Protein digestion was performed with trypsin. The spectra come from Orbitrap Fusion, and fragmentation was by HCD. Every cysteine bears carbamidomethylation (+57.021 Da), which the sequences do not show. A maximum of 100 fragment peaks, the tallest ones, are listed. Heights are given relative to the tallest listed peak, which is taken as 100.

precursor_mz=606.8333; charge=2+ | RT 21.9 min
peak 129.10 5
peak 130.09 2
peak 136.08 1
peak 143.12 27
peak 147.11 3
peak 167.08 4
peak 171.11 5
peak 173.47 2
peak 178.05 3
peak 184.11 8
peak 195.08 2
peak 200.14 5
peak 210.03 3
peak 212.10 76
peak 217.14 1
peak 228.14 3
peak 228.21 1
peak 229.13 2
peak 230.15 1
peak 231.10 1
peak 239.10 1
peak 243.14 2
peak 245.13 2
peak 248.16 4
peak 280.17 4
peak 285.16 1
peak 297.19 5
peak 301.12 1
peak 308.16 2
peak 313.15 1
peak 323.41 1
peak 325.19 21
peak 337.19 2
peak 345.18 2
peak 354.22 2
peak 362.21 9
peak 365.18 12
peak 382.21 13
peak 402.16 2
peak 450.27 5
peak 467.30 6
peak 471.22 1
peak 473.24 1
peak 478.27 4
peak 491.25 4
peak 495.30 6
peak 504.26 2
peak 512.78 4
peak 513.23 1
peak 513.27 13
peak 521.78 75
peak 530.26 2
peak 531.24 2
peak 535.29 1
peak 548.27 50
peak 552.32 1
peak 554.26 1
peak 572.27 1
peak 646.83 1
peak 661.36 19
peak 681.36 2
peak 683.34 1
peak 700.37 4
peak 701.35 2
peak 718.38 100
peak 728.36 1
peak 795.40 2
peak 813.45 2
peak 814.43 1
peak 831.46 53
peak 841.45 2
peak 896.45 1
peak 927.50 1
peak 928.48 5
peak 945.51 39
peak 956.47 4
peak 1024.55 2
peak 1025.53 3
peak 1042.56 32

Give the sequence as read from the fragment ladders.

Precursor record: m/z 606.8333 | charge 2+ | neutral mass 1211.652 Da.

Stepping through the y ions from the C-terminus, beginning from water plus a proton (19.018):
y1 147.11: +128.09 = K
y2 248.16: +101.05 = T
y3 362.21: +114.05 = N
y4 491.25: +129.04 = E
y5 548.27: +57.02 = G
y6 661.36: +113.09 = L/I
y7 718.38: +57.02 = G
y8 831.46: +113.08 = L/I
y9 945.51: +114.05 = N
y10 1042.56: +97.05 = P
From the end of the y ladder to the whole peptide (MH+): 170.10 = a gap, perhaps A + V, or G + L/I

With a proton (1.007) as the starting point, the b ladder from the N-terminus reads:
b2 171.11: +170.10 = a gap, perhaps A + V, or G + L/I
b4 382.21: +211.10 = a gap, perhaps N + P
b5 495.30: +113.09 = L/I
b6 552.32: +57.02 = G

From these steps alone: [170.10 Da]PNLGLGENTK. Read L as L or I.

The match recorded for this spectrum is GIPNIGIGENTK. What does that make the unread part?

170.10 Da is GI, whose residues add up to 170.106.
The peptide's calculated mass is 1211.651 Da.

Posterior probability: 99%
Fragment ions: 147.11 (y1); 248.16 (y2); 362.21 (y3); 491.25 (y4); 548.27 (y5); 661.36 (y6); 718.38 (y7); 831.46 (y8); 945.51 (y9); 1042.56 (y10); 521.78 (y10^2+); 171.11 (b2); 382.21 (b4); 495.30 (b5); 552.32 (b6); 129.10 (y1-H2O); 130.09 (y1-NH3); 230.15 (y2-H2O); 345.18 (y3-NH3); 473.24 (y4-H2O); 530.26 (y5-H2O); 531.24 (y5-NH3); 700.37 (y7-H2O); 701.35 (y7-NH3); 813.45 (y8-H2O); 814.43 (y8-NH3); 927.50 (y9-H2O); 928.48 (y9-NH3); 1024.55 (y10-H2O); 1025.53 (y10-NH3); 512.78 (y10-H2O^2+); 513.27 (y10-NH3^2+); 365.18 (b4-NH3); 478.27 (b5-NH3); 535.29 (b6-NH3); 143.12 (a2); 354.22 (a4); 467.30 (a5); 184.11 (int(PN-CO)); 200.14 (int(NI-CO)); 212.10 (int(PN)); 228.14 (int(NI)); 285.16 (int(NIG)); 301.12 (int(GEN)); 325.19 (int(IPN)); 402.16 (int(GENT))